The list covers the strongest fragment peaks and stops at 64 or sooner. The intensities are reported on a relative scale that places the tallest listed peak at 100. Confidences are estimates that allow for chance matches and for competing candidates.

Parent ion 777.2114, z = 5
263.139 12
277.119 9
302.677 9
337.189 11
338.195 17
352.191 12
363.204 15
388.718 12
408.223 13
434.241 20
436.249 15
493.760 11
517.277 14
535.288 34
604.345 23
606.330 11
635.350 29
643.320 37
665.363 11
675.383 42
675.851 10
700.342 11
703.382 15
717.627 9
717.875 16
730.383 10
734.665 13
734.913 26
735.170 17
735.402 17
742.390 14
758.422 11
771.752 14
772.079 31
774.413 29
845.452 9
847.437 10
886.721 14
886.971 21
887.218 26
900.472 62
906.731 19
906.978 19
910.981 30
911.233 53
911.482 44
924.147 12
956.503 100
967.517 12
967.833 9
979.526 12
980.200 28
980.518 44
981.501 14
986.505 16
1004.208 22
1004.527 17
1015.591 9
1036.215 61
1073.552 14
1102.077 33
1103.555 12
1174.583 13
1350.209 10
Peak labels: 337.189 (internal-AAPP), 363.204 (internal-APPP), 408.223 (internal-PAAPA), 434.241 (internal-PPPAA), 436.249 (b(5)), 493.760 (y(8)²⁺), 535.288 (internal-PPPAAT), 604.345 (b(7)), 643.320 (y(5)), 665.363 (internal-PVE[Carbamidomethyl]KPG), 675.383 (b(8)), 742.390 (y(6)), 758.422 (b(9)-H2O), 900.472 (y(24)³⁺), 910.981 (y(16)²⁺), 911.482 (y(16)²⁺+i), 924.147 (y(25)³⁺), 956.503 (y(26)³⁺), 986.505 (y(8)), 1036.215 (y(29)³⁺), 1073.552 (y(9)), 1102.077 (y(19)²⁺), 1174.583 (y(10)), 1350.209 (y(24)²⁺)
Interpretation: VAAPPPAATPAAPAPAAEKPVE[Carbamidomethyl]KPGHQVTSPFVGTFYR
Conf.: very low

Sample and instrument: The biological source of the sample is Myxococcus xanthus. Conditions of this sample: material: cells; treatment: biotin 100 µM and cephalexin 35 µg/ml; time: 4 h; medium: 1% CTT liquid medium; extract: streptavidin enrichment of biotinylated proteins, on-bead tryptic digest. The proteins had been digested by trypsin. Instrument: Orbitrap Exploris 480 (fragmentation by HCD).